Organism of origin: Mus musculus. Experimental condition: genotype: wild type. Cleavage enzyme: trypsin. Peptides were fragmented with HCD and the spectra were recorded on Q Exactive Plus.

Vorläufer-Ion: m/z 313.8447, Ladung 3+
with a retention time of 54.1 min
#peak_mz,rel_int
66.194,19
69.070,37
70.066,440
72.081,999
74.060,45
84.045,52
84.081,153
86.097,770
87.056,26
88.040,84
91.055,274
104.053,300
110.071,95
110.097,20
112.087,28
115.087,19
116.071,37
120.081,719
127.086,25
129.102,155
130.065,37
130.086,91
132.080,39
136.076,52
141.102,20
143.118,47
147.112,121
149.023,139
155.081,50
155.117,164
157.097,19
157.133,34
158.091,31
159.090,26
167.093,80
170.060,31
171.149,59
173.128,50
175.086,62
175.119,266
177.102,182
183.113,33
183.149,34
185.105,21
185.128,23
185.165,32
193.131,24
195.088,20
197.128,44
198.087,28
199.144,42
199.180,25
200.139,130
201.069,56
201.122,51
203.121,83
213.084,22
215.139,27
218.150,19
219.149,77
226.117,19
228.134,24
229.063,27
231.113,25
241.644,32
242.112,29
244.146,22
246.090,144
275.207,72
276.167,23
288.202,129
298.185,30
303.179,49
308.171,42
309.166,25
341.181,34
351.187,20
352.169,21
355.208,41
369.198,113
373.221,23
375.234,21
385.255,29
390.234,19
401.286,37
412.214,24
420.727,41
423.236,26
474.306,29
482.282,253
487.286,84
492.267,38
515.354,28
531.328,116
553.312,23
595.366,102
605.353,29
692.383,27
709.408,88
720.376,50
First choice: VMNILH[+57.0215]R
Chance of being right: 0.90
PTMs: carbamidomethylation on H6
Calculated monoisotopic mass: 938.5120 Da
Mass error: +0.3 ppm
Matched intensity: 40%
Cleavages seen: 6 of 6
Protein match: NADH-ubiquinone oxidoreductase 75 kDa subunit, mitochondrial (Ndufs1, Q91VD9)
Organism: Mus musculus
Order not fixed by the main ion series: none
Interpreted peaks: 72.081 = imm(V), 86.097 = imm(L/I), 87.056 = imm(N), 104.053 = imm(M), 110.071 = imm(H), 112.087 = imm(R-NH3), 158.091 = y1-NH3, 175.119 = y1, 185.105 = y2++, 203.121 = a2, 231.113 = b2, 241.644 = y3++, 298.185 = y4++, 308.171 = precursor-NH3+++, 351.187 = y2-H2O, 352.169 = y2-NH3, 355.208 = y5++, 369.198 = y2, 412.214 = y6-NH3++, 420.727 = y6++, 482.282 = y3, 553.312 = b5-H2O, 595.366 = y4, 692.383 = y5-NH3, 709.408 = y5